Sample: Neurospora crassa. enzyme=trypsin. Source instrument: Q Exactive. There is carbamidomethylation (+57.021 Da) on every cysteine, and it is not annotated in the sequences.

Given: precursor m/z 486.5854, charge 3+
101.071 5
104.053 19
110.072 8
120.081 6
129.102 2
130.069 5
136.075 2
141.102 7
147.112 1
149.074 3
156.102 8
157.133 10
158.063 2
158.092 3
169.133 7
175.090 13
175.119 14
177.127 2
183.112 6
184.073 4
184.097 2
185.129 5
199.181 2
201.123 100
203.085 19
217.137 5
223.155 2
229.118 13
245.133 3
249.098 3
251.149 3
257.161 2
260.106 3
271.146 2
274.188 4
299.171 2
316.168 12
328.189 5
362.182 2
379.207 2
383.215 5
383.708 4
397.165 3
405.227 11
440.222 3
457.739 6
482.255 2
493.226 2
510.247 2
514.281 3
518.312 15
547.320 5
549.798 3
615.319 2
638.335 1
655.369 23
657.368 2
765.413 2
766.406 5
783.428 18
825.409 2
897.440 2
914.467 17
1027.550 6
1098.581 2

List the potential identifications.
DIMALMQHLMVR
Certainty: confident, 99%
Competing matches: -

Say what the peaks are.
ion	m/z
imm(Q)	101.071
imm(M)	104.053
imm(H)	110.072
int AL-CO	157.133
y1-NH3	158.092
int MA-CO	175.090
y1	175.119
int AL	185.129
a2	201.123
int MA	203.085
int IM-CO	217.137
b2	229.118
int IM	245.133
y4-NH3++	251.149
y2-NH3	257.161
int MQ	260.106
y2	274.188
int IMA	316.168
y5++	328.189
int QHL	379.207
y6-NH3++	383.708
int MQH	397.165
y3	405.227
y7++	457.739
int LMQH	510.247
y8++	514.281
y4	518.312
y9++	549.798
y10++	615.319
y5	655.369
y6-NH3	766.406
y6	783.428
y7-NH3	897.440
y7	914.467
y8	1027.550
y9	1098.581

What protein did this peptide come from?
Dim2-associated protein 1 (dap-1, V5IMT0), residues 1124 to 1135.

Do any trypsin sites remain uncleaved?
None were missed.

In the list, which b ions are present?
b2.

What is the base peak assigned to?
Identity of m/z 201.123: a2 - the first 2 residues (DI), charge 1+, minus CO.